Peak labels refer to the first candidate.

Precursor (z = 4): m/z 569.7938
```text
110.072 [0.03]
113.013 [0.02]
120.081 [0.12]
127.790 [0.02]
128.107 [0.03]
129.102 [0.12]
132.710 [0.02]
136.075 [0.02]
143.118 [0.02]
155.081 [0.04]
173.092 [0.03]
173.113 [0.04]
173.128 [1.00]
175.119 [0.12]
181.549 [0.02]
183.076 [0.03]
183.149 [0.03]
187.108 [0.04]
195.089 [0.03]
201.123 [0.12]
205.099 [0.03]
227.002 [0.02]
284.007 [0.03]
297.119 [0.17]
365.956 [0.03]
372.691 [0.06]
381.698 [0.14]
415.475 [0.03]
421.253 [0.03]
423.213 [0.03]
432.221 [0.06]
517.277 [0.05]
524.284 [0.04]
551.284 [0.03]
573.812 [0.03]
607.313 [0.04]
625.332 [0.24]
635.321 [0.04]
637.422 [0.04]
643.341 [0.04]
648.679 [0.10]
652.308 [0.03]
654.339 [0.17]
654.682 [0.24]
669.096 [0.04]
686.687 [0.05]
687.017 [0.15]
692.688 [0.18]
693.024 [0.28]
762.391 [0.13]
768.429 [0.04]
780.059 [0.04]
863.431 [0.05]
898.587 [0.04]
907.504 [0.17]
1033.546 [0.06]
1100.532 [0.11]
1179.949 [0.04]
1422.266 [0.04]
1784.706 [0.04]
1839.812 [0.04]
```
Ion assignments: 175.119 -> y1, 524.284 -> y4, 625.332 -> y5, 762.391 -> y6, 381.698 -> y6(2+), 863.431 -> y7, 432.221 -> y7(2+), 1033.546 -> y9, 517.277 -> y9(2+), 573.812 -> y10(2+), 654.339 -> y17(3+), 692.688 -> y18(3+), 201.123 -> b2, 551.284 -> b15(3+), 607.313 -> y5-H2O, 372.691 -> y6-H2O(2+), 423.213 -> y7-H2O(2+), 173.128 -> a2, 187.108 -> int(SV), 110.072 -> imm(H), 120.081 -> imm(F), 136.075 -> imm(Y), 693.024 -> y18(3+) 13C
Assignment: SLDGLRPDEFLGLTHTYSVR (0.90)
Chemical formula: C101H158N28O32; Calculated monoisotopic mass: 2275.1597 Da; Matched intensity: 59%; Bond coverage: 9 of 19; Protein match: Transmembrane 9 superfamily member 1 (TM9SF1, O15321); Location: 188-207

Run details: Material from Homo sapiens was analysed. Fragmentation = HCD.